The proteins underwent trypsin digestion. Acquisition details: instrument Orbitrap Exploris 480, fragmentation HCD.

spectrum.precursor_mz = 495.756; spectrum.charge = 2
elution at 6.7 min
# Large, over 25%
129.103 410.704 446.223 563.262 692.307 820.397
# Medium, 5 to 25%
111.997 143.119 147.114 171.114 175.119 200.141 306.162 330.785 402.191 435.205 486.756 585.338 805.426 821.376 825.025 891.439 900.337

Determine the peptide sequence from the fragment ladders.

At charge 2+, a precursor m/z of 495.756 gives a neutral mass of 989.497 Da.

y series, read from the C-terminus, beginning at water plus a proton (19.018):
y1 175.119: +156.101 = R
y2 306.162: +131.043 = M
y3 435.205: +129.043 = E
y4 563.262: +128.057 = Q
y5 692.307: +129.045 = E
y6 820.397: +128.090 = K
y7 891.439: +71.042 = A
Between the last y ion and the whole peptide (MH+): 99.07 = V

So the match is VAKEQEMR, and its mass works out to 989.496 Da.

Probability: 0.99
Annotation:
y1: 175.119
y2: 306.162
y3: 435.205
y4: 563.262
y5: 692.307
y6: 820.397
y6++: 410.704
y7: 891.439
y7++: 446.223
b2: 171.114
y6-NH3++: 402.191
a2: 143.119
prec-H2O++: 486.756
internal AK: 200.141